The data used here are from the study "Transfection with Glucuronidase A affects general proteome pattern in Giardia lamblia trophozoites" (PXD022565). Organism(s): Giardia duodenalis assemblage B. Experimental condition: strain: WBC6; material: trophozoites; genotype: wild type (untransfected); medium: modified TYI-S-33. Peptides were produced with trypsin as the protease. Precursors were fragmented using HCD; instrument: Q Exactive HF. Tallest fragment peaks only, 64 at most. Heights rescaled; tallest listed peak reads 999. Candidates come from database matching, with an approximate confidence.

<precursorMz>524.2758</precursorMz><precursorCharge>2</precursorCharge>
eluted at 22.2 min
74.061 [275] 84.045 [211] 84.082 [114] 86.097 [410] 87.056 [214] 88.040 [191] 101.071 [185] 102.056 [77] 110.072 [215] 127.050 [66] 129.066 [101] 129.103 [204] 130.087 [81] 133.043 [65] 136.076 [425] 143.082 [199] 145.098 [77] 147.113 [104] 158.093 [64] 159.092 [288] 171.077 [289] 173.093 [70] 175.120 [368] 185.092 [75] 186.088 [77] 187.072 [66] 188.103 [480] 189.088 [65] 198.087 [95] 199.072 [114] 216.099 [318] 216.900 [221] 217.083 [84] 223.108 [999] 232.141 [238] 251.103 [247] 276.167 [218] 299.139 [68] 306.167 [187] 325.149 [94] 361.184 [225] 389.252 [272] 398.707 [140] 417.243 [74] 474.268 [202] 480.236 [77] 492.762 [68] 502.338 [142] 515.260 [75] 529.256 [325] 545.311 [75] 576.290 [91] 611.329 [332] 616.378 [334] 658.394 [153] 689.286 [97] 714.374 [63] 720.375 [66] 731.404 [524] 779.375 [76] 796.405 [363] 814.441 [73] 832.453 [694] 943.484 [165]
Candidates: {"NTTDNLLTR": "99%"}
PTMs: none | Precursor error: +1.3 ppm | Explained intensity: 39% | Cleavages seen: 7 of 8 | Protein match: Median body protein / Chromosome segregation protein SMC (QR46_1201, A0A132NXI7) | Species: Giardia duodenalis | Neutral mass: 1046.537 Da
Labelled peaks: y7 832.453; y6 731.404; a2 188.103; imm L/I 86.097; y1 175.120; y5 616.378; b2 216.099; imm T 74.061; y3 389.252; y2 276.167; a1 87.056; imm D 88.040; y4 502.338; b2-NH3 199.072; b2-H2O 198.087; y7-H2O 814.441; b3-H2O 299.139; y1-NH3 158.093; y6-NH3 714.374